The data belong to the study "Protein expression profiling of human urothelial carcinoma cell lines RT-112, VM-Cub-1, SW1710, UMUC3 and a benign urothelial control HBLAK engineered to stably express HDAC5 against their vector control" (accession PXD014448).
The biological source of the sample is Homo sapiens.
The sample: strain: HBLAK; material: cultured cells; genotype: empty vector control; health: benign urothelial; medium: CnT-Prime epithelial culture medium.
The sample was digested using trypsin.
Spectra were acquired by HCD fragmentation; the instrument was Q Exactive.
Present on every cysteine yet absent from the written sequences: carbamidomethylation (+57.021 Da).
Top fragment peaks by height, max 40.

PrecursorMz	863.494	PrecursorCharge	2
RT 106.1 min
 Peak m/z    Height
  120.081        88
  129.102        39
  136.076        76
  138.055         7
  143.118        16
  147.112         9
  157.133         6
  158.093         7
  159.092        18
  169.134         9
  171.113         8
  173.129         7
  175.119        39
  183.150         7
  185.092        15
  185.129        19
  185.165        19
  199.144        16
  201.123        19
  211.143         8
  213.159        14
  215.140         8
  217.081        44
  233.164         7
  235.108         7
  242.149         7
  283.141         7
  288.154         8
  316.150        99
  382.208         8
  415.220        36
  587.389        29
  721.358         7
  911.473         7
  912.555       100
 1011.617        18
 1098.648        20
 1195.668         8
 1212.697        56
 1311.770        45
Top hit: TDVVVNSVPLDLVLSR (confident, 99%)
Calculated monoisotopic mass: 1724.9672 Da; Share of listed intensity explained: 62%; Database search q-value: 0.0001
Ions assigned:
912.555,y8
316.150,b3
1212.697,y11
1311.770,y12
217.081,b2
175.119,y1
415.220,b4
587.389,y5
1098.648,y10
185.165,int. LV-CO
201.123,int. LS
1011.617,y9
199.144,int. VV
213.159,int. LV
1195.668,y11-NH3
211.143,int. PL
288.154,a3
173.129,int. LS-CO
158.093,y1-NH3
911.473,b9
183.150,int. PL-CO